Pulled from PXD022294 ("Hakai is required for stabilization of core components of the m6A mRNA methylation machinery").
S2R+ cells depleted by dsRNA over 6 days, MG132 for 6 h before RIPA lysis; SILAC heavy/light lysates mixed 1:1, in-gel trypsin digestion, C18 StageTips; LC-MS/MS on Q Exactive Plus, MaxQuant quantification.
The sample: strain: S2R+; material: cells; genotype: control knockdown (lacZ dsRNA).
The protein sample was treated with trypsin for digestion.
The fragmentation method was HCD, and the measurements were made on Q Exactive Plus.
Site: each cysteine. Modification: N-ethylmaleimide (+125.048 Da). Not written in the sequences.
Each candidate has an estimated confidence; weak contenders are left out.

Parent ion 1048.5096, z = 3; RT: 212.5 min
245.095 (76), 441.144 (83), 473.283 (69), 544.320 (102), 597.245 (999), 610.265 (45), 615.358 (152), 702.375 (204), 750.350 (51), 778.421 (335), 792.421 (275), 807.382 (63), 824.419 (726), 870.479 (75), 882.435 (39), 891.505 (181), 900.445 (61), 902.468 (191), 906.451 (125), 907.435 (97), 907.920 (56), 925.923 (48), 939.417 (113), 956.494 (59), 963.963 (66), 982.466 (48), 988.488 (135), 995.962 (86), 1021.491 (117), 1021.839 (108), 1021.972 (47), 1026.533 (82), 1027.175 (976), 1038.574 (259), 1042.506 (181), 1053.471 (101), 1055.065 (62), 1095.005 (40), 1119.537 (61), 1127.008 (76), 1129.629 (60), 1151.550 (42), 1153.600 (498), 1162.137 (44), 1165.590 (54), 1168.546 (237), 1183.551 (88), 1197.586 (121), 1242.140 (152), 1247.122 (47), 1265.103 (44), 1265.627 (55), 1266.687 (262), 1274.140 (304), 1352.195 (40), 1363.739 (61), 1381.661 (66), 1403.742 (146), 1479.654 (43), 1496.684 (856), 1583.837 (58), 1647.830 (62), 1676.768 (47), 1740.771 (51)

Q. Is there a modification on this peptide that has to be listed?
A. Yes, it bears oxidation on M14.

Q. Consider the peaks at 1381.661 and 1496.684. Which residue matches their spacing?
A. The gap is 115.023, which matches aspartate (D), residue mass 115.027.

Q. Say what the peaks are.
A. 473.28 is y4 | 544.32 is y5 | 615.36 is y6 | 778.42 is y7 | 891.51 is y8 | 1038.57 is y9 | 1153.60 is y10 | 1266.69 is y11 | 1403.74 is y12 | 702.38 is y12^2 | 1647.83 is y14 | 824.42 is y14^2 | 988.49 is y17^2 | 1119.54 is y19^2 | 1274.14 is y22^2 | 597.25 is b4 | 807.38 is b6 | 906.45 is b7 | 1168.55 is b9 | 1381.66 is b11 | 1496.68 is b12 | 1740.77 is b14 | 939.42 is b15^2 | 995.96 is b16^2 | 1053.47 is b17^2 | 1127.01 is b18^2 | 1183.55 is b19^2 | 1583.84 is y14-CH4SO | 792.42 is y14-CH4SO^2 | 956.49 is y17-CH4SO^2 | 1242.14 is y22-CH4SO^2 | 1265.63 is y22-NH3^2 | 1479.65 is b12-NH3 | 1676.77 is b14-CH4SO | 1027.18 is p-CH4SO^3 | 1042.51 is p-H2O^3 | 245.10 is PM(ox) internal | 441.14 is CPD internal | 610.27 is PM(ox)HLD internal

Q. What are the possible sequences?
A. RCPDPLVFDVNDPM(ox)HLDFIYAAANLR - 99%